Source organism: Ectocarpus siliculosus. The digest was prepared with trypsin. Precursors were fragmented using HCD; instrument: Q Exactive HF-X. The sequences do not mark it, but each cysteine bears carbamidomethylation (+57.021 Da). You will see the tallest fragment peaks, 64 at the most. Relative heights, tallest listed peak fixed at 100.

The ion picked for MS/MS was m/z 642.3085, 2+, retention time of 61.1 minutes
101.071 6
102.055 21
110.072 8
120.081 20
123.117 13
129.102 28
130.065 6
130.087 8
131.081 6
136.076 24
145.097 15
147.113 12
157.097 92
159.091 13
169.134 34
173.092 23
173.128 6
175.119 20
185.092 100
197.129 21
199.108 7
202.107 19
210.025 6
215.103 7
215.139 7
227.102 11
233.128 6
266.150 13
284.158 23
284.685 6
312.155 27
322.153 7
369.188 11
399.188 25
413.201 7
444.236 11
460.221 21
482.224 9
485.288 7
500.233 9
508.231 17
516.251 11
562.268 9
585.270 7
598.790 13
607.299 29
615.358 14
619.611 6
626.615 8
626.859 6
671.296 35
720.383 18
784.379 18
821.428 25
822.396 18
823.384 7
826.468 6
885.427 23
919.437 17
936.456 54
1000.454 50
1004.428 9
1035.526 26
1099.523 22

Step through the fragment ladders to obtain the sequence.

A precursor at m/z 642.3085 with charge 2+ means a neutral mass of 1282.602 Da.

Beginning at water plus a proton (19.018), read the y ions from the C-terminus:
y1 175.119: +156.101 = R
y2 322.153: +147.034 = M(+15.99)
y3 508.231: +186.078 = W
y4 671.296: +163.065 = Y
y5 784.379: +113.083 = L/I
y6 885.427: +101.048 = T
y7 1000.454: +115.027 = D
y8 1099.523: +99.069 = V
From the last y ion to the intact peptide (MH+): 184.09 = a gap that could be P + S

b ladder (N-terminus first), start = proton (1.007):
b2 185.092: +184.085 = a gap that could be P + S
b3 284.158: +99.066 = V
b4 399.188: +115.030 = D
b5 500.233: +101.045 = T

These steps get as far as (184.085 Da)VDTLYWM(+15.99)R, leaving the gaps open. Each L may be isoleucine.

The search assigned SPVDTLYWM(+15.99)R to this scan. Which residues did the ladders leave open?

SP accounts for the 184.085 gap (calc. 184.085).
Peptide mass: 1282.602 Da (calculated).

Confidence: 0.99
Fragment assignments:
ion	m/z
immonium Y	136.076
a2	157.097
immonium W	159.091
int PV-CO	169.134
y1	175.119
b2	185.092
int PV	197.129
int VD	215.103
int TL	215.139
b3-H2O	266.150
b3	284.158
int PVD	312.155
y2	322.153
b4	399.188
int PVDT	413.201
y3-CH4SO	444.236
b5-H2O	482.224
b5	500.233
y3	508.231
y9 2+	598.790
y4-CH4SO	607.299
y4	671.296
y5-CH4SO	720.383
y5	784.379
y6-CH4SO	821.428
y6	885.427
y7-CH4SO	936.456
y7	1000.454
y8-CH4SO	1035.526
y8	1099.523